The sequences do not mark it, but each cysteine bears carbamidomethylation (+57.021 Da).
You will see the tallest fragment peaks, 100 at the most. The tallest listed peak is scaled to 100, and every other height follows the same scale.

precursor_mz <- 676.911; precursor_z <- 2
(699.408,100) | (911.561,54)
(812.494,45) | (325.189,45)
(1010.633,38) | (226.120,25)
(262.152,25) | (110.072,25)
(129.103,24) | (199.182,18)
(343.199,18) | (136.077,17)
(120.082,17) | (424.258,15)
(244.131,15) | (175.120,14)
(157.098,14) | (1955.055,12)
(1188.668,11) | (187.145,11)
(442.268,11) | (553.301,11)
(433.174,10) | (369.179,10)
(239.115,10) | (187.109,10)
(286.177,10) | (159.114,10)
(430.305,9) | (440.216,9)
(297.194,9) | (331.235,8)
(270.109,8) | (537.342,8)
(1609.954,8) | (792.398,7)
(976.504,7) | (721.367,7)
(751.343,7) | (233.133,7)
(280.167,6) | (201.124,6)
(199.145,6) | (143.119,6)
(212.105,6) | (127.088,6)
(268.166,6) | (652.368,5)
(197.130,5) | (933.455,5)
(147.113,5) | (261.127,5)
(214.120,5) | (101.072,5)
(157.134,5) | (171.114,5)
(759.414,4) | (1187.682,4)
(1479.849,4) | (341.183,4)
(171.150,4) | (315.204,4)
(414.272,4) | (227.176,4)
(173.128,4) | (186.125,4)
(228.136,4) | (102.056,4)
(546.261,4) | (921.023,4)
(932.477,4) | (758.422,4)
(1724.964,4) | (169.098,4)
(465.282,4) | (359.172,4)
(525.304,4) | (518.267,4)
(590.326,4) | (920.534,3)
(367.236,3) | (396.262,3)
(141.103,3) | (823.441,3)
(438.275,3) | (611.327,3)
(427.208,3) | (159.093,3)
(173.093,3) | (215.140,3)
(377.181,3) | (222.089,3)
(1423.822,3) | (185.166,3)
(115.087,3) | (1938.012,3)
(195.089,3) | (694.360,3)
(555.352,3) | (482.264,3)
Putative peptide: GVSVVVIPGDVALK [50%]; alternatively GVSVVVLPGDVALK [50%]
Peak assignments (top candidate): 699.408 y7; 911.561 y9; 812.494 y8; 325.189 b4-18; 1010.633 y10; 226.120 b3-18; 129.103 a2; 343.199 b4; 424.258 b5-18; 244.131 b3; 157.098 b2; 442.268 b5; 553.301 internal PGDVAL; 369.179 internal PGDV; 187.109 internal VS; 286.177 internal VSV; 159.114 internal VS-28; 430.305 y4; 440.216 internal PGDVA; 331.235 y3; 270.109 internal PGD; 199.145 internal VV; 143.119 internal VA-28; 268.166 internal IPG; 147.113 y1; 171.114 internal VA; 171.150 internal VV-28; 315.204 a4; 414.272 a5; 169.098 internal VS-18; 367.236 internal VIPG; 555.352 y11^2

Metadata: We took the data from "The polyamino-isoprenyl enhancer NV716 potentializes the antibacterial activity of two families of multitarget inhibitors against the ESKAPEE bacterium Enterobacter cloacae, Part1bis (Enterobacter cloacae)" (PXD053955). The sample under study is from Enterobacter cloacae. The digestion used trypsin. Acquisition was done on Q Exactive Plus. The peak lists were processed by MaxQuant, which moves fragments of known charge to their 1+ m/z.